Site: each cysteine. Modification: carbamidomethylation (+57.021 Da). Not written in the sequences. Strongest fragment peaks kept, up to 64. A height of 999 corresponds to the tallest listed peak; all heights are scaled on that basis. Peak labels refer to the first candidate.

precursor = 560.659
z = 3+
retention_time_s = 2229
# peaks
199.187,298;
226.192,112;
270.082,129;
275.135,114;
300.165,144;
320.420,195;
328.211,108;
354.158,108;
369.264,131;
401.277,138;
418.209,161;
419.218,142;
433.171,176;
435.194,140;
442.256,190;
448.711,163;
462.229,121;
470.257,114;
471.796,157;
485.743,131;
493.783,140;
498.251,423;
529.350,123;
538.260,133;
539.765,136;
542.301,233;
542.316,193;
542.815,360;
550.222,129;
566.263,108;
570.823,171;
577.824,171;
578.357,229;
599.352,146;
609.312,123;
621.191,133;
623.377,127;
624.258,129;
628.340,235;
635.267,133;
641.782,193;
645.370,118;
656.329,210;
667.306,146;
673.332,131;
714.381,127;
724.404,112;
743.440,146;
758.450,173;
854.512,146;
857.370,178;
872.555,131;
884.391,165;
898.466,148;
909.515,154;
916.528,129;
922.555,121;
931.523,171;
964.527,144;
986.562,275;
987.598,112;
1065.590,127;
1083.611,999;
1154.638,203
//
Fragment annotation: [(645.370, "y5"), (758.450, "y6"), (986.562, "y8"), (493.783, "y8++"), (1083.611, "y9"), (542.316, "y9++"), (1154.638, "y10"), (577.824, "y10++"), (628.340, "y5-NH3"), (854.512, "y7-NH3"), (1065.590, "y9-H2O")]
Interpretation: LLDLAAPDIIVRNEK 90%
Mods: none; Matched intensity: 25%; Backbone bonds with an ion: 5 of 14; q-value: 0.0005; From protein: DNA-directed RNA polymerase subunit beta' (rpoC, P0A8T8); Position in protein: 282-296; Organism: Escherichia coli; Neutral mass: 1678.955 Da; Order not fixed by the main ion series: L1-A5, D8-I9, V11-K15

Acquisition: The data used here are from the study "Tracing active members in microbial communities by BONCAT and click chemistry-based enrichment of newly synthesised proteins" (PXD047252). Species listed for the study: Saccharomyces cerevisiae and Escherichia coli str. K-12 substr. W3110. Sample details: extract: newly synthesised protein eluate (amino acid-blocked streptavidin beads). Protease used: trypsin. Analysis was carried out on Bruker Daltonics timsTOF series.